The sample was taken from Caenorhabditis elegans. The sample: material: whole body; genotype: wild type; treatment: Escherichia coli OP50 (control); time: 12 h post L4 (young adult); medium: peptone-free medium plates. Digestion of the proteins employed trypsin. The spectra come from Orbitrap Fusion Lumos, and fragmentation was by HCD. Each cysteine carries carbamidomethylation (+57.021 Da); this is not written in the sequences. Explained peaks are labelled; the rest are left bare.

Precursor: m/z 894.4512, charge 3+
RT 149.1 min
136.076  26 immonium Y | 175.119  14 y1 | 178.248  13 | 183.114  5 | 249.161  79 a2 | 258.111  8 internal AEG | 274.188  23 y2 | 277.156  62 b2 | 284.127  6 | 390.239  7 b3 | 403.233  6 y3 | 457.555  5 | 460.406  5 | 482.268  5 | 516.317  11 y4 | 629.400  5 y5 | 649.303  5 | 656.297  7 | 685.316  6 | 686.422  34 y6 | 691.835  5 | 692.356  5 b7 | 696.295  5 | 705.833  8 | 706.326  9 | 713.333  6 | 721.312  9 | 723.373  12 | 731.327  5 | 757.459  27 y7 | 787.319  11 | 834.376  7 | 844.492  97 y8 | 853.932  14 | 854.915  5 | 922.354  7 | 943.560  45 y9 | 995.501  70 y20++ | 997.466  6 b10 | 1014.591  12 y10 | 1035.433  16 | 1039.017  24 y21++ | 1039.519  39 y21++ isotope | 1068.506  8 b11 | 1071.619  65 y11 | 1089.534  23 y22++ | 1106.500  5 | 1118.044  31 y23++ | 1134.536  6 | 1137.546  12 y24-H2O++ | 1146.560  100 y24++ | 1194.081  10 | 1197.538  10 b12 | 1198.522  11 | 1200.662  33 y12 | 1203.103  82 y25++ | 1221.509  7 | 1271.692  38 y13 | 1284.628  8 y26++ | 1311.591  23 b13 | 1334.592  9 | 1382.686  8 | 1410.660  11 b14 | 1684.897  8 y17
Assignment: IYLGGTSPADAENVAEGAVSAGLLEVR with a sodium ion in place of a proton (+21.982 Da); the site is not settled
Confidence: 90%
Protein match: Staphylococcal nuclease domain-containing protein 1 (tsn-1, Q19328)
Taxon: Caenorhabditis elegans